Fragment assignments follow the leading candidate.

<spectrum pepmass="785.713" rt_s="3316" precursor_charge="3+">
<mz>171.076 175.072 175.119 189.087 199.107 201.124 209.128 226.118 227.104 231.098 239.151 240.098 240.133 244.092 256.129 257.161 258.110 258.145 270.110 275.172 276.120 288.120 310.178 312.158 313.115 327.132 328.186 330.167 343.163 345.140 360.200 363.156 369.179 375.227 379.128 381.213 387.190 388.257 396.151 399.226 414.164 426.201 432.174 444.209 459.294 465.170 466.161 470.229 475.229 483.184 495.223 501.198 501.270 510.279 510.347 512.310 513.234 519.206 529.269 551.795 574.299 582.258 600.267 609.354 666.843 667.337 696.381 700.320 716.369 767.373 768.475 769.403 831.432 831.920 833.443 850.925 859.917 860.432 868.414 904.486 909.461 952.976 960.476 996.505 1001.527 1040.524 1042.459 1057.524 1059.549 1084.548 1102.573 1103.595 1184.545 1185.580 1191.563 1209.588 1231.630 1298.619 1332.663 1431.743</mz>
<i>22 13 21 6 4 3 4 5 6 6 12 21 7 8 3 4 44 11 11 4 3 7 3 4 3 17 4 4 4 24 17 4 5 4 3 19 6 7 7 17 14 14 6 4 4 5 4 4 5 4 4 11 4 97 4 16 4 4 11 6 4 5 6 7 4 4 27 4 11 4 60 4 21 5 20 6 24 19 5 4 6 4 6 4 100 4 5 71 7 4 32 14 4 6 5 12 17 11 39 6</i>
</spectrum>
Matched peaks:
  175.119 y1 +R
  360.200 y3 +GQ
  475.229 y4 +D
  574.299 y5 +V
  831.432 y8 +GSL
  960.476 y9 +E
  1057.524 y10 +P
  529.269 y10^2
  1185.580 y11 +Q
  257.161 b2 +KQ
  1298.619 b12
  239.151 b2-H2O
  240.133 b2-NH3
Putative IDs:
1. KQPPTSEPM(ox)ASQPEGSLVDGQR (90%)
Chemical formula: C97H159N29O37S
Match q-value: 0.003
Source protein: Spectrin beta chain (Sptbn2, Q68FG2)
Residues: 2096-2117
Neutral mass: 2354.117 Da
Residues whose order the peaks leave open: K1-Q2, P3-S11, G15-L17, G20-Q21
Likely interfering peptide: SSTSSSVGTEVTETPAHSVPHTR [z=3] - b2 175.072, b3 276.120, y4 510.279, y6 696.381, y7 833.443, y9 1001.527, y10 1102.573, y12 1332.663, y13 1431.743

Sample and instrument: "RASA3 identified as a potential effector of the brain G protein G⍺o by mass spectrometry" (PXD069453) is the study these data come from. This one is from Mus musculus. The sample: material: whole brain lysate immunoprecipitate; treatment: anti-Gαo IP, GDP; dose: 100 µM nucleotide; extract: gel plug in-gel tryptic digest. The enzyme used for digestion was trypsin. Recorded with HCD fragmentation (instrument: Q Exactive Plus).